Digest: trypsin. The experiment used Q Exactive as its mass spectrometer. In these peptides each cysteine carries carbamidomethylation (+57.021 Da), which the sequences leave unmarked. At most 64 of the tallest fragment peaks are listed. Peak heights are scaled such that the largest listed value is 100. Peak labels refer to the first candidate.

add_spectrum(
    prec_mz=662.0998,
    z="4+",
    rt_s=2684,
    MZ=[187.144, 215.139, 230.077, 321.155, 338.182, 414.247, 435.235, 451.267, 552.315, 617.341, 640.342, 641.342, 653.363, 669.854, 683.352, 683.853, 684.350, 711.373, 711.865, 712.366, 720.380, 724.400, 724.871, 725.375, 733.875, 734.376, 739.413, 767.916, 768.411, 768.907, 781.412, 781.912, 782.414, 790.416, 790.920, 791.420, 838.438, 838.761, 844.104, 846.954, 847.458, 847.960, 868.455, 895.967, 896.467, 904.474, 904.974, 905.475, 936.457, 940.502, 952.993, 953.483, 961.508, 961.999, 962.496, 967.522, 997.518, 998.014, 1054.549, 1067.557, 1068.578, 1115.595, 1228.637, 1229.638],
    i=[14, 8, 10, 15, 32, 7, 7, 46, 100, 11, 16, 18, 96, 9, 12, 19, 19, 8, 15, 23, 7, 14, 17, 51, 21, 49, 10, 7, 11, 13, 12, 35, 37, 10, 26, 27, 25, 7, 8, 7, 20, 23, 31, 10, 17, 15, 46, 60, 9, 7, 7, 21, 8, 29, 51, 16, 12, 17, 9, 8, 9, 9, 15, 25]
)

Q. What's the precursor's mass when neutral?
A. 2644.370 Da, where the mass equals 4 times (m/z − 1.00728).

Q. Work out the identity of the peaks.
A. 552.315 y4+; 653.363 y5+; 451.267 y3+; 338.182 y2+; 868.455 b8+; 838.438 y7+; 712.366 y18+++; 733.875 b13++; 684.350 b12++ 2nd isotope; 683.853 b12++ isotope; 724.871 b13-H2O++; 896.467 b16-NH3++ isotope; 640.342 b6+; 967.522 b9+; 321.155 y2-NH3+; 904.474 b16++; 1228.637 b11+; 187.144 int TI-CO; 724.400 y6+; 683.352 b12++; 781.412 b14-H2O++; 790.416 b14++; 895.967 b16-NH3++; 739.413 b7+; 230.077 int DN; 215.139 int TI; 414.247 b4+; 846.954 b15++

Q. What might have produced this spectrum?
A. VGTRPEVEVFNHTIIDNATTLYR (confidence 99%)

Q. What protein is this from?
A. Oxalate Biosynthetic Component A N-terminal domain-containing protein (WT26_26395, A0A1B4PZT2, Burkholderia cepacia), residues 339 to 361; number of other genes with the same peptide: 11.

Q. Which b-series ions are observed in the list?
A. b4, b6, b7, b8, b9, b11, b12, b13, b14, b15 and b16.

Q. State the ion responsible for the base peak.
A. The signal at m/z 552.315 corresponds to y4+, namely the last 4 residues (TLYR), charge 1+.

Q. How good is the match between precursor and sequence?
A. The calculated m/z comes out at 662.0975, for an error of +3.5 ppm.